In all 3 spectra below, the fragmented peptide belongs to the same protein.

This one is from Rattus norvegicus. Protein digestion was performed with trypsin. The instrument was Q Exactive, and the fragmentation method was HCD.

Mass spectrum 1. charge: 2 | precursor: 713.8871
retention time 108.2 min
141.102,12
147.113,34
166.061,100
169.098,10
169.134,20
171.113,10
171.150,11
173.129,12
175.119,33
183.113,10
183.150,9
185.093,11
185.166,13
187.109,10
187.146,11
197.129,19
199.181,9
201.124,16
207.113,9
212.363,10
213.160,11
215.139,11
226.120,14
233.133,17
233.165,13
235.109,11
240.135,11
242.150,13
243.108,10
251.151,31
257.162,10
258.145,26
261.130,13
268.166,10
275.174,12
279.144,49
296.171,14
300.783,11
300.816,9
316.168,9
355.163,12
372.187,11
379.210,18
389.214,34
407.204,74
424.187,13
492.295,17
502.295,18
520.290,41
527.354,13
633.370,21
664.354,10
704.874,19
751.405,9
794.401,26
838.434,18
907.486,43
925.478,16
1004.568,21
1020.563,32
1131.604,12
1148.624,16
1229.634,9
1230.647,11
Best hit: (fo)-HLQIIYEINQK, probability 90%
Fragment matches: 147.113 y1, 166.061 b1, 242.150 internal-LQ, 243.108 internal-NQ, 251.151 a2, 257.162 y2-H2O, 258.145 y2-NH3, 261.130 b2-H2O, 275.174 y2, 279.144 b2, 316.168 y5^2+, 372.187 y3-NH3, 379.210 a3, 389.214 y3, 407.204 b3, 492.295 a4, 502.295 y4, 520.290 b4, 633.370 b5, 704.874 prec-H2O^2+, 794.401 y6, 907.486 y7, 925.478 b7, 1020.563 y8, 1131.604 y9-NH3, 1148.624 y9

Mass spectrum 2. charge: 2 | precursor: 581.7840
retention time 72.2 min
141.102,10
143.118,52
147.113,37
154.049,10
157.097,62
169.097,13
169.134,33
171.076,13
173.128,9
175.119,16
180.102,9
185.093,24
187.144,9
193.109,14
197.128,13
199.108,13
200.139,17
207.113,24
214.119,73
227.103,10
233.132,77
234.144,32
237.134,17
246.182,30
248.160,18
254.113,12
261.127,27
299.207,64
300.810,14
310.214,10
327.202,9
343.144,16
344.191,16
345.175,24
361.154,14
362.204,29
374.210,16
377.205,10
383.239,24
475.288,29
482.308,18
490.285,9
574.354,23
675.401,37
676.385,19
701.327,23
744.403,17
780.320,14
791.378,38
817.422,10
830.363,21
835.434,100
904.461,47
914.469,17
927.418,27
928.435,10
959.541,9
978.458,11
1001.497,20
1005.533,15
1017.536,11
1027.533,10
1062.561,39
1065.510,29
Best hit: PSSM(ox)FDVHVK, probability 99%
Fragment matches: 147.113 y1, 157.097 a2, 185.093 b2, 246.182 y2, 254.113 b3-H2O, 383.239 y3, 482.308 y4, 744.403 y6, 780.320 b7, 914.469 y8-CH4SO, 978.458 y8, 1001.497 y9-CH4SO, 1065.510 y9

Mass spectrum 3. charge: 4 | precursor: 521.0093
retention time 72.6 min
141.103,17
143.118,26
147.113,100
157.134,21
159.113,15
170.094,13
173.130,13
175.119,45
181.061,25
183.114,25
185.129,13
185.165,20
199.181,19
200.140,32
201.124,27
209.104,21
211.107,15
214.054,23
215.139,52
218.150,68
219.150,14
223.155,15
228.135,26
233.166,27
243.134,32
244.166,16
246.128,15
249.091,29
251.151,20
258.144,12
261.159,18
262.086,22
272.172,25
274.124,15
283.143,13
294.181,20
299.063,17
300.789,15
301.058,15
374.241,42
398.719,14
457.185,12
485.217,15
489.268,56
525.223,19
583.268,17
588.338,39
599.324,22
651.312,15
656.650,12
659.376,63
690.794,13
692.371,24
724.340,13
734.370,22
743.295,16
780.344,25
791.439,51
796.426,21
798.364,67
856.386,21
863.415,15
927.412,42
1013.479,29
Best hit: INM(ox)AHLC(cam)IVGC(cam)HAVN(deam)GVAK, probability 95%
Fragment matches: 147.113 y1, 159.113 y3^2+, 200.140 a2, 201.124 y2-NH3, 211.107 b2-NH3, 218.150 y2, 228.135 b2, 374.241 y4, 398.719 y8^2+, 489.268 y5, 583.268 b5, 588.338 y6, 656.650 y18^3+, 659.376 y7, 796.426 y8, 856.386 b7, 1013.479 y10

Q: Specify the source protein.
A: Glycogen phosphorylase, liver form (Pygl, P09811).

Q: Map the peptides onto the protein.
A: HLQIIYEINQK (400-410), INMAHLCIVGCHAVNGVAK (440-458), PSSMFDVHVK (560-569).

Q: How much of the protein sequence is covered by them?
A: Residues covered: 40; residues in the protein: 850; coverage: 5%.